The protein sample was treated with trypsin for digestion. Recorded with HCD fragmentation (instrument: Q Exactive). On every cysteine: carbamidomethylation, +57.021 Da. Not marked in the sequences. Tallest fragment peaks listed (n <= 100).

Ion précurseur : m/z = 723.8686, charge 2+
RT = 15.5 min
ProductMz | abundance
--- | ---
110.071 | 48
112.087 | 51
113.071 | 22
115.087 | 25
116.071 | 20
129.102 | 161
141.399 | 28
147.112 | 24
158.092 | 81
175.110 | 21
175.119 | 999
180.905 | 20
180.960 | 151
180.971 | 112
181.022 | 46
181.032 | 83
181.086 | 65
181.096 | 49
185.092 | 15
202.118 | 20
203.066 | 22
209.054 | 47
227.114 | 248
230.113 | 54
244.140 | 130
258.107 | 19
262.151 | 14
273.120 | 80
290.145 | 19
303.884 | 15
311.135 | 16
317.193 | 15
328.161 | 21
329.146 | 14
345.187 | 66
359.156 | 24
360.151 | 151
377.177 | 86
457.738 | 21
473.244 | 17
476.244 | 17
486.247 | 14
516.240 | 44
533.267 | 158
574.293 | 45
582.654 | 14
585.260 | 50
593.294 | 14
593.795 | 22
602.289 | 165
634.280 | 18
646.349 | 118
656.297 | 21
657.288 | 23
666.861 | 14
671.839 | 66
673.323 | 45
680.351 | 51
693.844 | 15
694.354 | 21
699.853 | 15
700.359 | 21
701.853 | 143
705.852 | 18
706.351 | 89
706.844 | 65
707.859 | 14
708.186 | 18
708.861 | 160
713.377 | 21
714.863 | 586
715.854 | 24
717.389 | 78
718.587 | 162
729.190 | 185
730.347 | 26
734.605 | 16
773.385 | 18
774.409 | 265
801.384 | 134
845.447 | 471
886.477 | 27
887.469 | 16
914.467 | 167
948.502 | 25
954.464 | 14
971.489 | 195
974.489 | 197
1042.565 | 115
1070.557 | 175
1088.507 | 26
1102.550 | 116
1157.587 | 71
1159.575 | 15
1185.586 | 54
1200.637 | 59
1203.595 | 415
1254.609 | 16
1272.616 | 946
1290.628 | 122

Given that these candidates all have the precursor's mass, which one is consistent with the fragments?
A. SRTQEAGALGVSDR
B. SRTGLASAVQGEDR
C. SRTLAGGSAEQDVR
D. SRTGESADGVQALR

Chosen: A (SRTQEAGALGVSDR). Matched b and y ions stand at 27 for A, 9 for B, 7 for C and 8 for D.

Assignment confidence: 0.99
Interpreted peaks: [(175.119, "y1"), (290.145, "y2"), (377.177, "y3"), (476.244, "y4"), (533.267, "y5"), (646.349, "y6"), (717.389, "y7"), (774.409, "y8"), (845.447, "y9"), (974.489, "y10"), (1102.550, "y11"), (1203.595, "y12"), (680.351, "y13^2"), (244.140, "b2"), (345.187, "b3"), (473.244, "b4"), (602.289, "b5"), (673.323, "b6"), (730.347, "b7"), (801.384, "b8"), (914.467, "b9"), (457.738, "b9^2"), (971.489, "b10"), (486.247, "b10^2"), (1070.557, "b11"), (1157.587, "b12"), (1272.616, "b13"), (158.092, "y1-NH3"), (273.120, "y2-NH3"), (360.151, "y3-NH3"), (516.240, "y5-NH3"), (700.359, "y7-NH3"), (1185.586, "y12-H2O"), (593.294, "y12-H2O^2"), (671.839, "y13-NH3^2"), (227.114, "b2-NH3"), (328.161, "b3-NH3"), (585.260, "b5-NH3"), (656.297, "b6-NH3"), (954.464, "b10-NH3"), (1254.609, "b13-H2O"), (317.193, "a3"), (574.293, "a5"), (773.385, "a8"), (886.477, "a9"), (1042.565, "a11"), (714.863, "parent-H2O^2"), (202.118, "TQ-CO internal"), (203.066, "SD internal"), (230.113, "TQ internal"), (258.107, "QE internal"), (311.135, "QEA-H2O internal"), (329.146, "QEA internal"), (359.156, "TQE internal"), (112.087, "Imm-R-NH3")]